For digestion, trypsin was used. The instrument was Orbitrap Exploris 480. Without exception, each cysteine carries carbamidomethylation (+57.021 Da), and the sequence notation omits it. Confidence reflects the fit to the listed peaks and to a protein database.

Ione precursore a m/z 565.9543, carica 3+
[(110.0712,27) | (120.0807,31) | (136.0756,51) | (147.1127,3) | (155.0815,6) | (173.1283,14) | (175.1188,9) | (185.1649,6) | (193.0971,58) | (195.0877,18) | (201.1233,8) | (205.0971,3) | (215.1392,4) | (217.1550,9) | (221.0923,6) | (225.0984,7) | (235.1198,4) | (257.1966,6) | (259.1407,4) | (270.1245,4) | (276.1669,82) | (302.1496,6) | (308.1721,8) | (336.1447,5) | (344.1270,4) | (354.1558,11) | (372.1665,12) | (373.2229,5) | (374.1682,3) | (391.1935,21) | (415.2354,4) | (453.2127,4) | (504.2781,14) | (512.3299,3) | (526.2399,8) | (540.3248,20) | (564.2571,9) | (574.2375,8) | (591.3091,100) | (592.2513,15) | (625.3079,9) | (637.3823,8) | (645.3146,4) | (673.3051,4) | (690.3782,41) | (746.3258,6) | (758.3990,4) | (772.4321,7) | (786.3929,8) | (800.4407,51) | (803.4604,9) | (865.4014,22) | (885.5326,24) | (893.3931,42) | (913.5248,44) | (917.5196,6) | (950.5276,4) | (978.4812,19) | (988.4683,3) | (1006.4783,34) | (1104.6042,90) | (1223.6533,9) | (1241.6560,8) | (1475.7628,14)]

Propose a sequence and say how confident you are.
GYFSHPGFLVSIDTR (confidence 99%)

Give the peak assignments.
  110.0712 imm. H
  120.0807 imm. F
  136.0756 imm. Y
  155.0815 PG internal
  173.1283 SI-CO internal
  175.1188 y1
  193.0971 a2
  201.1233 SI internal
  205.0971 GF internal
  221.0923 b2
  225.0984 SH internal
  235.1198 HP internal
  259.1407 y2-NH3
  276.1669 y2
  302.1496 PGF internal
  354.1558 FSH-H2O internal
  372.1665 FSH internal
  374.1682 y3-NH3
  391.1935 y3
  415.2354 PGFL internal
  504.2781 y4
  564.2571 a5
  574.2375 b5-H2O
  591.3091 y5
  592.2513 b5
  690.3782 y6
  746.3258 b7
  803.4604 y7
  865.4014 a8
  893.3931 b8
  950.5276 y8
  978.4812 a9
  988.4683 b9-H2O
  1006.4783 b9
  1104.6042 y10
  1223.6533 y11-H2O
  1241.6560 y11
  1475.7628 y13

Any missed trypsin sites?
The peptide contains none.